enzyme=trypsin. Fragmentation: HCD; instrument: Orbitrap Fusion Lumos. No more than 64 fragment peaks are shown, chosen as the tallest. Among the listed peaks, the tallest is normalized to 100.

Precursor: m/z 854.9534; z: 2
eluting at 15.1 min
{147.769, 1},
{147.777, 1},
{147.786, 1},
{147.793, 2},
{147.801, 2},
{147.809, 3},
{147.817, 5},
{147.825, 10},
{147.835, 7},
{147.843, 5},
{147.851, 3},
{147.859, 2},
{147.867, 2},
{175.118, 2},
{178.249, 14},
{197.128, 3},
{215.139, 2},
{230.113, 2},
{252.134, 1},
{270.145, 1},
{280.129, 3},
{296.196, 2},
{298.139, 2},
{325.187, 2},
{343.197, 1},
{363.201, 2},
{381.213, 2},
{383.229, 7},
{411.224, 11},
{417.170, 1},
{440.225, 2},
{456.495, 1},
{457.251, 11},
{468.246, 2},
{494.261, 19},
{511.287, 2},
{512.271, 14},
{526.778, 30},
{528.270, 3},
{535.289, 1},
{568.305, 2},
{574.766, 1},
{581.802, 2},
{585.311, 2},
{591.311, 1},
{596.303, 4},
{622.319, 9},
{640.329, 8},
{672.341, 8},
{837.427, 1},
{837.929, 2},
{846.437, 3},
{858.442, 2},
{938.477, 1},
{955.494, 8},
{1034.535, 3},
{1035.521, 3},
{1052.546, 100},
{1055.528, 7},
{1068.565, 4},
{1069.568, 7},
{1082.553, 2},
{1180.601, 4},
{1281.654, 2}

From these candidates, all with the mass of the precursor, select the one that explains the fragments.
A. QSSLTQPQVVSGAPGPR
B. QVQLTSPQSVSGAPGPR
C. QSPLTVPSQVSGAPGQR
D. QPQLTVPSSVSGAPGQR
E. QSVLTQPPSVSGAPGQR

Selected: E, QSVLTQPPSVSGAPGQR.

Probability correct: 0.99
Ion assignments:
* 175.118 = y(1)
* 197.128 = internal LT-H2O
* 215.139 = internal LT
* 230.113 = internal TQ
* 298.139 = b(3)-NH3
* 325.187 = internal LTQ-H2O
* 343.197 = internal LTQ
* 381.213 = internal PPSV
* 411.224 = b(4)-NH3
* 440.225 = y(4)-NH3
* 457.251 = y(4)
* 468.246 = internal PPSVS
* 511.287 = b(5)-H2O
* 512.271 = b(5)-NH3
* 526.778 = y(11)++
* 581.802 = y(12)-H2O++
* 585.311 = y(6)
* 640.329 = b(6)-NH3
* 672.341 = y(7)
* 846.437 = p-NH3++
* 858.442 = y(9)
* 955.494 = y(10)
* 1034.535 = y(11)-H2O
* 1035.521 = y(11)-NH3
* 1052.546 = y(11)
* 1180.601 = y(12)
* 1281.654 = y(13)